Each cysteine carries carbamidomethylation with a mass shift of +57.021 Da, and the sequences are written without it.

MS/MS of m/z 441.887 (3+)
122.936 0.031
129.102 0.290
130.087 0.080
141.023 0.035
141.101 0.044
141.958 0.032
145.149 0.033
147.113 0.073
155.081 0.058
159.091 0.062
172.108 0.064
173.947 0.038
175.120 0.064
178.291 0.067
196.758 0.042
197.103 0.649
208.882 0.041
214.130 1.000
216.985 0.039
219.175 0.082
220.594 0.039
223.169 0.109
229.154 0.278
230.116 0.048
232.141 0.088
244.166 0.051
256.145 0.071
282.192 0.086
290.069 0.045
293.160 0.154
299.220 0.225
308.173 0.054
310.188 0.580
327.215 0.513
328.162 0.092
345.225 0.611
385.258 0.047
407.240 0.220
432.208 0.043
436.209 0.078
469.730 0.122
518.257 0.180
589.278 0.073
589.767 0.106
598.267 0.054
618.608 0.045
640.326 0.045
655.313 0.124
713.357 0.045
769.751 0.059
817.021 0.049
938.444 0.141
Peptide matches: {"KQEPWHGENAK": "near certain, 99%"}
Elemental formula: C58H86N18O18; Monoisotopic mass: 1322.6367 Da; Source protein: Semenogelin-1 (SEMG1, P04279); Organism: Homo sapiens; Neutral mass: 1322.639 Da; Cleavage: one end was not made by the enzyme
Assignments:
y1-H2O: 129.102
y5: 518.257
y8: 938.444
y6: 655.313
y8²⁺: 469.730
y10-NH3²⁺: 589.767
y6²⁺: 328.162
y1-NH3: 130.087
parent-NH3³⁺: 436.209
b10²⁺: 589.278
y1: 147.113
W immonium: 159.091
y10²⁺: 598.267
b7²⁺: 432.208

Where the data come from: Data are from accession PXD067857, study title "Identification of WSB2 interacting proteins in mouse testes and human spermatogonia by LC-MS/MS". The study's record names Homo sapiens and Mus musculus. Experimental condition: material: spermatogonia cell line lysate; treatment: control IgG pull-down. Protease for the digest: trypsin. Spectra were acquired on Orbitrap Fusion Lumos. Charge deconvolution was applied to those fragments whose charge was readable.